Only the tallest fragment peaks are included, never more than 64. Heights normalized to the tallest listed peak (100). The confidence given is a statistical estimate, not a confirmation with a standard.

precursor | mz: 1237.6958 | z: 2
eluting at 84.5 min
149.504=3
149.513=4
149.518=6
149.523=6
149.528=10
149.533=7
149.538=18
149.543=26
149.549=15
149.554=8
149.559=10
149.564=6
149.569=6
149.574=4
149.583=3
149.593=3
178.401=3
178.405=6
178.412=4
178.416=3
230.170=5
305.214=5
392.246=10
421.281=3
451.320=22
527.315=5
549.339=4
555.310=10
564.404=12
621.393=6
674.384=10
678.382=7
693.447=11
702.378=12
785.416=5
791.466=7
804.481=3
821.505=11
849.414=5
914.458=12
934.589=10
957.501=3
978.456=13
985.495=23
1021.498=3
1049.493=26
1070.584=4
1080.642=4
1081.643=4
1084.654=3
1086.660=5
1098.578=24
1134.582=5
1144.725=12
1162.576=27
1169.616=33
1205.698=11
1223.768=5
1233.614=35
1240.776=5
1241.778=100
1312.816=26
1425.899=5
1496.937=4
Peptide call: [TMTpro]-SYFM[Oxidation]EAIAPPLLQELK[TMTpro] (0.99)
PTMs: a TMTpro tag on the N-terminus, oxidation on M4 and a TMTpro tag on K16
Formula: C103[13C]14H186N20[15N]4O31S
Intensity explained: 73%
Bonds covered: 14 of 15
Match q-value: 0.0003
Observed mass: 2473.377 Da
Peptide ends: one end was not made by the enzyme
Order not fixed by the main ion series: P10-L11
Peak labels:
- 305.21: intact tag
- 392.25: b1
- 421.28: internal-PPLL
- 451.32: y1
- 527.32: a2
- 549.34: internal-PPLLQ
- 555.31: b2
- 564.40: y2
- 621.39: y8++
- 674.38: a3
- 678.38: internal-PPLLQE
- 693.45: y3
- 702.38: b3
- 785.42: b4-CH4SO
- 804.48: y4-NH3
- 821.51: y4
- 849.41: b4
- 914.46: b5-CH4SO
- 934.59: y5
- 978.46: b5
- 985.50: b6-CH4SO
- 1021.50: a6
- 1049.49: b6
- 1098.58: b7-CH4SO
- 1134.58: a7
- 1144.73: y7
- 1162.58: b7
- 1169.62: b8-CH4SO
- 1205.70: precursor-CH4SO++
- 1223.77: y8-H2O
- 1233.61: b8
- 1241.78: y8
- 1312.82: y9
- 1425.90: y10
- 1496.94: y11

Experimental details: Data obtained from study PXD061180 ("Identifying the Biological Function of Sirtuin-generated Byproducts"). Sample origin: Homo sapiens. Sample conditions: strain: HCT116; material: cell lysate; extract: soluble fraction after 48-58 °C heat gradient; multiplexed treatments: water control, O-acetyl-ADP-ribose, ADP-ribose, nicotinamide, NAD, AMP (1 mM each). Proteins were digested with trypsin. Fragmentation: HCD; instrument: Orbitrap Fusion Lumos.